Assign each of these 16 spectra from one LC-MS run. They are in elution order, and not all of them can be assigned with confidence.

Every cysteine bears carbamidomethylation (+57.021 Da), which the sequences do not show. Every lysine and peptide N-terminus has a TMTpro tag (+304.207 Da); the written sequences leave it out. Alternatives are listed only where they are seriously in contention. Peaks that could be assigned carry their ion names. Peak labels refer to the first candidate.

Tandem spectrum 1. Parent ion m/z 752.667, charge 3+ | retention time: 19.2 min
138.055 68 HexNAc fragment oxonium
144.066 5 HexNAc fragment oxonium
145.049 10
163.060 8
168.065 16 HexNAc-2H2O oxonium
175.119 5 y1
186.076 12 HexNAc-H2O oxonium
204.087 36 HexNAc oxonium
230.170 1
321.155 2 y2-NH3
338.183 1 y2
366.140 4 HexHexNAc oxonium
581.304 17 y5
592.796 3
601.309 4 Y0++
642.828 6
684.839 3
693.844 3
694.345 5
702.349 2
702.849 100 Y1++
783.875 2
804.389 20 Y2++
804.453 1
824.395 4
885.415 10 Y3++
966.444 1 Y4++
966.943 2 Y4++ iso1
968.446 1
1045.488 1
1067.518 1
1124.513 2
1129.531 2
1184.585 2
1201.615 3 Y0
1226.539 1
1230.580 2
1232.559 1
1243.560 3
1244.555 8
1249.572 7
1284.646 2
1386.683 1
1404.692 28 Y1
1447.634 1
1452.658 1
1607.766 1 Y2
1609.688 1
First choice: SN(HexNAc2Hex4)DSGVYR
How sure: 0.90
Other possibilities: none close
Order taken from the database: S1-D3, S4-V6

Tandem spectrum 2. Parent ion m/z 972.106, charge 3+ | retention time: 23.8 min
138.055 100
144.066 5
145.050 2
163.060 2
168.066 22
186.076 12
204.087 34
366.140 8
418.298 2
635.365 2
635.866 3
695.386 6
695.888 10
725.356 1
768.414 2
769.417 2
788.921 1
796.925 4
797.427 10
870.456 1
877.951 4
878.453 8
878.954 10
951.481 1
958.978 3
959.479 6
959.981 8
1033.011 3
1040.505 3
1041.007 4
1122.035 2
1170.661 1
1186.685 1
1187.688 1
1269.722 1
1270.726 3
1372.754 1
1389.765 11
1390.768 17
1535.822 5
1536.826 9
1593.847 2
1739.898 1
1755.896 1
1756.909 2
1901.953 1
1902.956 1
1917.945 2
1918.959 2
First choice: unidentified

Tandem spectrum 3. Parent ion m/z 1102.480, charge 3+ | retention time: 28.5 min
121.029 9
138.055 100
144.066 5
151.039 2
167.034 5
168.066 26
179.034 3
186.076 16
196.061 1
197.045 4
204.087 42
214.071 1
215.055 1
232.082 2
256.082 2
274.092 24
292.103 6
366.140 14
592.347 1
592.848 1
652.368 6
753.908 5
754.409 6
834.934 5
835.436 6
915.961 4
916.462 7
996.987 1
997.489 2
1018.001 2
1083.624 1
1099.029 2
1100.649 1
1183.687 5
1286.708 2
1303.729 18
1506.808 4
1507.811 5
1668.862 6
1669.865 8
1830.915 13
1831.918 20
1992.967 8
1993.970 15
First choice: no peptide assigned

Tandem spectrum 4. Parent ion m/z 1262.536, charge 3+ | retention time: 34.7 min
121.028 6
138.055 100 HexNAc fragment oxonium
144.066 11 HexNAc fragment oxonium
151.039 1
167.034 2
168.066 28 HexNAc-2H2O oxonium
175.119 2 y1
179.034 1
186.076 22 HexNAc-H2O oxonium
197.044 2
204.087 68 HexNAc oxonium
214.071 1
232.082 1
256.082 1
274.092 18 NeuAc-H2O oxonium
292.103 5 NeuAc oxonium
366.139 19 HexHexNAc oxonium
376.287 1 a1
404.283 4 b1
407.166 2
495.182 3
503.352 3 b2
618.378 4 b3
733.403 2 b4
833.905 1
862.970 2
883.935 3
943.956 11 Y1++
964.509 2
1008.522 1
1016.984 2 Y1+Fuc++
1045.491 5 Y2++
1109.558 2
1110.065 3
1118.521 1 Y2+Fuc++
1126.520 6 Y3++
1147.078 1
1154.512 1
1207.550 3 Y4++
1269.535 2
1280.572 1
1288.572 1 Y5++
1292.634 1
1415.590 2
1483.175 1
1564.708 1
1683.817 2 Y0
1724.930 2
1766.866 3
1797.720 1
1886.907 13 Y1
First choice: VVDDVSN(HexNAc5Hex4Fuc1NeuAc1)QTSCR as its M+1 isotope
How sure: 0.90
Other possibilities: none close
Order taken from the database: V5-C11

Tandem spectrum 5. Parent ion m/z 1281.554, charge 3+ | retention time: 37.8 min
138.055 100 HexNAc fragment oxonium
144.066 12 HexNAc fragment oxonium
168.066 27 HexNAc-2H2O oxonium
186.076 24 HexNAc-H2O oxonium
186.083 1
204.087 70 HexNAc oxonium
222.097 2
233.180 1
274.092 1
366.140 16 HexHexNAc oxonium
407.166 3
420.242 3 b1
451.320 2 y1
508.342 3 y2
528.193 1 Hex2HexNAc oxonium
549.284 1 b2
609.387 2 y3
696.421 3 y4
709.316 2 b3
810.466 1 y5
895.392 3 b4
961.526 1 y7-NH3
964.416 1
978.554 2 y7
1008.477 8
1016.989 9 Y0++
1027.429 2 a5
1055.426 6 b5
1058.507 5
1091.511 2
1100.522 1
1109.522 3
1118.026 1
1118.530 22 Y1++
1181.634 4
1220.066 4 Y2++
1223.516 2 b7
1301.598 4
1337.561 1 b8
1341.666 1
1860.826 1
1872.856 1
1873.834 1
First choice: DECWCPANSTGK with an N-glycan of about 1810 Da, composition not settled
How sure: 0.90
Other possibilities: none close

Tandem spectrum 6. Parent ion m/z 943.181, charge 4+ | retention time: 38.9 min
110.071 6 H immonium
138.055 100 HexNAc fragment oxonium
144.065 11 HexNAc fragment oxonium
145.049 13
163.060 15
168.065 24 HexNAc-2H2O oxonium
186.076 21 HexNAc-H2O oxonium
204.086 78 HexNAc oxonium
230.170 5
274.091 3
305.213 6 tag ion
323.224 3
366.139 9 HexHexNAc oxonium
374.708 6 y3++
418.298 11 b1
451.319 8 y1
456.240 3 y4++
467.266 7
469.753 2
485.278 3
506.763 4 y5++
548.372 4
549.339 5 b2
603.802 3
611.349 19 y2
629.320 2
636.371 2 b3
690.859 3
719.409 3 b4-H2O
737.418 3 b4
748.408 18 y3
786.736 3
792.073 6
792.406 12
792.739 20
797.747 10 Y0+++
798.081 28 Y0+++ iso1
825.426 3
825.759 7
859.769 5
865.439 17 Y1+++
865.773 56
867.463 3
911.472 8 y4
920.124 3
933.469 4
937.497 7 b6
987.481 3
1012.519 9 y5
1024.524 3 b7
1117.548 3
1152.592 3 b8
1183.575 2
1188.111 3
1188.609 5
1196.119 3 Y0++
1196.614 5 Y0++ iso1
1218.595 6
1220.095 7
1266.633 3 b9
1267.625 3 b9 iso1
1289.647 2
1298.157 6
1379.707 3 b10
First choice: LMSTEASQN(HexNAc2Hex6)ITYHCK
How sure: 0.90
Other possibilities: none close
Order taken from the database: E5-A6

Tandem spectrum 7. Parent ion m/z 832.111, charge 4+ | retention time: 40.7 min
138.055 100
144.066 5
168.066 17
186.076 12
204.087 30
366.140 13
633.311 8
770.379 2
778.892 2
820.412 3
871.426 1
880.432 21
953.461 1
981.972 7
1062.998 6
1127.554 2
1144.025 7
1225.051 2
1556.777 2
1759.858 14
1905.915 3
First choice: unidentified

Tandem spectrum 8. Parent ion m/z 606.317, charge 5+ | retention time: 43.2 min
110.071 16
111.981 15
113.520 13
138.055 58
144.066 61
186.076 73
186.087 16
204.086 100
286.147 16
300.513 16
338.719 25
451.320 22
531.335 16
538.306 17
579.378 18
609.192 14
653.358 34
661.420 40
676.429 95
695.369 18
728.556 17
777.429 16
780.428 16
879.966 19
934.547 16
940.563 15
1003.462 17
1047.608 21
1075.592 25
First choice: none found

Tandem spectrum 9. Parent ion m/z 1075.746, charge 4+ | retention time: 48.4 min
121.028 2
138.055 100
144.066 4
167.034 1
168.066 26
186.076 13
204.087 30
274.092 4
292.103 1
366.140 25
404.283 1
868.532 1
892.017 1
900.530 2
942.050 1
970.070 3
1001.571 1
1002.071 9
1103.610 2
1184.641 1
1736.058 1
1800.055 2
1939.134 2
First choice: unidentified

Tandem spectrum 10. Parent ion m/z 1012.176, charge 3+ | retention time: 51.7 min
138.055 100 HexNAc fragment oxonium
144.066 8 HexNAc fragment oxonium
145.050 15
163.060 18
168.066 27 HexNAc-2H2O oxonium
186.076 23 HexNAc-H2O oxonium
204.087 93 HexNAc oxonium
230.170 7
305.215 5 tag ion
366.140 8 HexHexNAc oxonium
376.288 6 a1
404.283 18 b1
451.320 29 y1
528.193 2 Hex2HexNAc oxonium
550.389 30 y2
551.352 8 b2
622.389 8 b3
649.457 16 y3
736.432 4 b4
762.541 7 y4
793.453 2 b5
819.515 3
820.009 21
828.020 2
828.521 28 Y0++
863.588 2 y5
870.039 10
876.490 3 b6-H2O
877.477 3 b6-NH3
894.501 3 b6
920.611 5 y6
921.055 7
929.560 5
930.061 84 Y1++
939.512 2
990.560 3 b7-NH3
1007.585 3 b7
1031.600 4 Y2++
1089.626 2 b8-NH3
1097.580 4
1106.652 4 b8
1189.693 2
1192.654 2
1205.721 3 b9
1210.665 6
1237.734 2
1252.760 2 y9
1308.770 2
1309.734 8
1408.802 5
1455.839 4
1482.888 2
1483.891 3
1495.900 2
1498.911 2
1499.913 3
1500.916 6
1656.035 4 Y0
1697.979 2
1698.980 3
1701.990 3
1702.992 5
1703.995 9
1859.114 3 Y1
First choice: VFAN(HexNAc2Hex6)GTLVVK
How sure: 0.90
Other possibilities: none close
Order taken from the database: none

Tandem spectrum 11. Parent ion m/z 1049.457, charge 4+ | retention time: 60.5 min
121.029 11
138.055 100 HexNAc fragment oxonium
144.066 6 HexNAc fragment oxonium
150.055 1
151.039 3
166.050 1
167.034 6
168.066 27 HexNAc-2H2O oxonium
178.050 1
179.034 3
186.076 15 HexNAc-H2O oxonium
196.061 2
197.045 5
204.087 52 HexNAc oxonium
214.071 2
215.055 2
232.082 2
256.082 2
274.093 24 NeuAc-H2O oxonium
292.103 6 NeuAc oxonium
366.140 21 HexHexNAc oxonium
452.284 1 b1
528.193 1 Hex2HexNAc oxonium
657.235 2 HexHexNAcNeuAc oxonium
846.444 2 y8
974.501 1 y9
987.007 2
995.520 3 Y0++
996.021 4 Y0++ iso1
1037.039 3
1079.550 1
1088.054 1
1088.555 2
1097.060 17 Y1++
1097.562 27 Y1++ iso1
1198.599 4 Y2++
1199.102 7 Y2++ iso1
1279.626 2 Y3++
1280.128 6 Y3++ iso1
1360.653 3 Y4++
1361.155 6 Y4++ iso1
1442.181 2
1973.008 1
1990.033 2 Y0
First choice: FN(HexNAc4Hex5NeuAc2)SSYLQGTNQITGR
How sure: 0.90
Other possibilities: none close
Order taken from the database: N2-L6, G8-R15

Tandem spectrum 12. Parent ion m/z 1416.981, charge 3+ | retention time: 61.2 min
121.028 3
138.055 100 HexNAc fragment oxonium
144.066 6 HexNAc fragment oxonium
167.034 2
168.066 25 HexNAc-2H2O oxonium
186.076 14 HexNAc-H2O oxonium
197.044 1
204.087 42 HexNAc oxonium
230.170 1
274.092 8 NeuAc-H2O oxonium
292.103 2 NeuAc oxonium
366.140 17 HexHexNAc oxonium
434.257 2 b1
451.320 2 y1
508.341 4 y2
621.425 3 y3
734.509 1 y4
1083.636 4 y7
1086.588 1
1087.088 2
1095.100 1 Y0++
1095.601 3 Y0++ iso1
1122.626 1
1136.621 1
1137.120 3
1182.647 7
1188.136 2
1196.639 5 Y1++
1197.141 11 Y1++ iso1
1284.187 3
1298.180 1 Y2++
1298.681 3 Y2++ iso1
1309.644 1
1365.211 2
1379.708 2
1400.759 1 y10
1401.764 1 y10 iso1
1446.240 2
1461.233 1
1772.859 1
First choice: EAGNITTDGYEILGK, glycosylated (about 2060 Da of glycan, composition uncertain)
How sure: 0.90
Other possibilities: none close

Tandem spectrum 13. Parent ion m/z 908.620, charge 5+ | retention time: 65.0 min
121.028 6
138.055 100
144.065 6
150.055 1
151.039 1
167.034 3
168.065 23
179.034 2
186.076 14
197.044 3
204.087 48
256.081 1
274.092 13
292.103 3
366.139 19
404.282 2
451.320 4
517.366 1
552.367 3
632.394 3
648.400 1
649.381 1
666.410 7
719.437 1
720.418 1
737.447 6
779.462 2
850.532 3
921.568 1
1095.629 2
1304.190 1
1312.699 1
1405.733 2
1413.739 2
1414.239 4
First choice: unassigned

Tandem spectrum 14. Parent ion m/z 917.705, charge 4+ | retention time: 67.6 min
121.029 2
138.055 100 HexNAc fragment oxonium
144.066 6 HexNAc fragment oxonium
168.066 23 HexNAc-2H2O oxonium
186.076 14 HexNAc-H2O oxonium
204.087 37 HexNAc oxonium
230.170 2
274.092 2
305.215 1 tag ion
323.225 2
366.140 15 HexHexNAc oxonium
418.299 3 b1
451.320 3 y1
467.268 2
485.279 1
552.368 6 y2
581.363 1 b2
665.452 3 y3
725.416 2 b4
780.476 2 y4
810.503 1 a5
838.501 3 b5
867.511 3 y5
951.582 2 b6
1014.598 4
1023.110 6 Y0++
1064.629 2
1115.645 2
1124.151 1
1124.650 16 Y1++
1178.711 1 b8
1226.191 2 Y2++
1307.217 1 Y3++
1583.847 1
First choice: IYSGILN(HexNAc4Hex5)LSDITK
How sure: 0.90
Other possibilities: none close
Order taken from the database: S3-G4, N7-L8

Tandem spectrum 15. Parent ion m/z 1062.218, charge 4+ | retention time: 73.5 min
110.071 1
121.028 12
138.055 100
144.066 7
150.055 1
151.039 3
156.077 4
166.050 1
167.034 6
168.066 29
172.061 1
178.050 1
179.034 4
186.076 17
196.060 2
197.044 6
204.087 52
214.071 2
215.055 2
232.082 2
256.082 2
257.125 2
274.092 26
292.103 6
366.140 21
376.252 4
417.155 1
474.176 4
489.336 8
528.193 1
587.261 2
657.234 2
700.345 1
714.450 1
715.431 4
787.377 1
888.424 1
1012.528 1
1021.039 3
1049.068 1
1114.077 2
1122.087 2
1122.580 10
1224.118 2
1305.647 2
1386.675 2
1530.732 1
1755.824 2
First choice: unassigned

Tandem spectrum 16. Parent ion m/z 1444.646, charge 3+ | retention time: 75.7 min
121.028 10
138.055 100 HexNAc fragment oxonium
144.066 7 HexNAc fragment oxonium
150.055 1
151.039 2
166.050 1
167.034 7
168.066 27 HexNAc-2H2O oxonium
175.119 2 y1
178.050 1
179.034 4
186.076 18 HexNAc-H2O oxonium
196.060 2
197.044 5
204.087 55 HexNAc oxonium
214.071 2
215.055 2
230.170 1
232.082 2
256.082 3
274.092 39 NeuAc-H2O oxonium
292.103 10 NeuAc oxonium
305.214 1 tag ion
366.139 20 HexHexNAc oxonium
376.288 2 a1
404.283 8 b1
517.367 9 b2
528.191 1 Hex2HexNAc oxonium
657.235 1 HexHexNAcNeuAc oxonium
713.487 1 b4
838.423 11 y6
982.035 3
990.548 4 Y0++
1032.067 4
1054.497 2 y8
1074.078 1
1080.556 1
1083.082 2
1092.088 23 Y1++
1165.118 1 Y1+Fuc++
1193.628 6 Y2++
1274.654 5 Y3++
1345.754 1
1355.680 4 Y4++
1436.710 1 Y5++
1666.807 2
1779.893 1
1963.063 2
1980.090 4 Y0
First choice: VLPVN(HexNAc4Hex5Fuc1NeuAc2)VTDYCQLVR as its M+1 isotope
How sure: 0.90
Other possibilities: none close
Order taken from the database: P3-V4, N5-V6, T7-D8, Y9-V13

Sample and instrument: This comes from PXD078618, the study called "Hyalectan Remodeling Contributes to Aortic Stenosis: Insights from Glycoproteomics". Species of origin: Homo sapiens. Sample conditions: material: aortic valve leaflet; extract: guanidine HCl extract, glycopeptide enriched (HILIC-Z); multiplexed groups: control valve, noncalcified and calcified regions of diseased valve, pooled reference. Cleavage enzyme: trypsin. The mass spectrometer used was Orbitrap Ascend, with HCD as the fragmentation method.